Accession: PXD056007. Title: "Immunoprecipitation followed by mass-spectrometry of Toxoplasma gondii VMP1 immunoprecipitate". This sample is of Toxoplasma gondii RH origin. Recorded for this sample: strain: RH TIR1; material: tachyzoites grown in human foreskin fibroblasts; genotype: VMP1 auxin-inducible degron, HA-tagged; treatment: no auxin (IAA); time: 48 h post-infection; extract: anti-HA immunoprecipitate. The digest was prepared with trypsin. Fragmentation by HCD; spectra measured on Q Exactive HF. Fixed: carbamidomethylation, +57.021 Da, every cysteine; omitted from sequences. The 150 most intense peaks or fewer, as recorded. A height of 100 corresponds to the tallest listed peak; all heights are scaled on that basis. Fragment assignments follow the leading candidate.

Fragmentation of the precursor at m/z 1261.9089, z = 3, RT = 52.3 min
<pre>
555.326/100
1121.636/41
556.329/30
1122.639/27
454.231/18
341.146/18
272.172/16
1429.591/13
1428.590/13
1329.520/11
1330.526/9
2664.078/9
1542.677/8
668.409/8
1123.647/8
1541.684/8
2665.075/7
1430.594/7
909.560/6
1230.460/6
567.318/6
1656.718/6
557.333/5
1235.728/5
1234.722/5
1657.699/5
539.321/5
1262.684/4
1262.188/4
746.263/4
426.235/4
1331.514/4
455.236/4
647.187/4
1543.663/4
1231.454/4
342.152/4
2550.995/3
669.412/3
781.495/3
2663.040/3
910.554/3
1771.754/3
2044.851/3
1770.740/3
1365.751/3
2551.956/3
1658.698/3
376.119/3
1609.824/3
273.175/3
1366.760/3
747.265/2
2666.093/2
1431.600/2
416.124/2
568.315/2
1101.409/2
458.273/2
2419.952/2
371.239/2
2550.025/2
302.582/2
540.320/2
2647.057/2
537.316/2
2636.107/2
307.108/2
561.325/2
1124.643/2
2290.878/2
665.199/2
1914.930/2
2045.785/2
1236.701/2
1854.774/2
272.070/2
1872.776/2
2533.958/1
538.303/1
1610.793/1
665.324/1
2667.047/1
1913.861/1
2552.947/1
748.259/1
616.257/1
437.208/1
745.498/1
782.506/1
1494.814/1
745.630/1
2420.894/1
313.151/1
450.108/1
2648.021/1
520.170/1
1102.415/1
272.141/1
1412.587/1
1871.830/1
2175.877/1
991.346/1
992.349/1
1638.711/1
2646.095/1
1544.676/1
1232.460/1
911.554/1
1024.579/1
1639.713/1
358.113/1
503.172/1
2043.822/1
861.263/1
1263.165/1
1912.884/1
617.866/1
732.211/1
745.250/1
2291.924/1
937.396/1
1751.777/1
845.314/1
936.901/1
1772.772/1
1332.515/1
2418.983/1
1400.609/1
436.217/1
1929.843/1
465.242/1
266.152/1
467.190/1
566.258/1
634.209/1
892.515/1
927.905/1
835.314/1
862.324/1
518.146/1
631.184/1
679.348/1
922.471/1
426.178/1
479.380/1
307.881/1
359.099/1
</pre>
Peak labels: 272.07: b2-H2O | 272.17: y2 | 273.18: y2 isotope | 341.15: internal PDQ | 342.15: internal PDQ isotope | 371.24: y3 | 376.12: internal MDE | 450.11: b3 | 454.23: internal LPDQ | 455.24: internal LPDQ isotope | 458.27: y4 | 467.19: internal AEHE | 537.32: y5-H2O | 538.30: y5-NH3 | 555.33: y5 | 556.33: y5 isotope | 557.33: y5 2nd isotope | 561.33: y10++ | 567.32: internal PDQLI | 617.87: y11++ | 647.19: b6-H2O | 665.20: b6 | 668.41: y6 | 669.41: y6 isotope | 746.26: b7-H2O | 747.27: b7-H2O isotope | 781.50: y7 | 835.31: b8 | 892.52: y8-NH3 | 909.56: y8 | 927.91: b17-NH3++ | 1024.58: y9 | 1101.41: b10 | 1102.42: b10 isotope | 1121.64: y10 | 1122.64: y10 isotope | 1123.65: y10 2nd isotope | 1124.64: y10 3rd isotope | 1230.46: b11 | 1231.45: b11 isotope | 1232.46: b11 2nd isotope | 1234.72: y11 | 1235.73: y11 isotope | 1329.52: b12 | 1330.53: b12 isotope | 1365.75: y12 | 1366.76: y12 isotope | 1428.59: b13 | 1429.59: b26-NH3++ | 1494.81: y13 | 1541.68: b14 | 1542.68: b14 isotope | 1609.82: y14 | 1610.79: y29++ | 1638.71: b15-H2O | 1639.71: b15-H2O isotope | 1656.72: b15 | 1770.74: b16 | 1771.75: b16 isotope | 1772.77: b16 2nd isotope | 1854.77: b17-NH3 | 1912.88: y17 | 2043.82: b19 | 2418.98: b22 | 2550.03: b23 | 2646.10: b24-NH3 | 2663.04: b24
Top candidate: [+42.0106]-SCCGGTVAEHEVVLDNTGDMDEMLPDQLIPSVPR, probability 99%
Molecular formula: C156H251N43O58S4
Calculated monoisotopic mass: 3782.6896 Da
Precursor mass error: +4.0 ppm
Intensity explained: 75%
Bonds covered: 26 of 33
Organism: Toxoplasma gondii
Observed mass: 3782.705 Da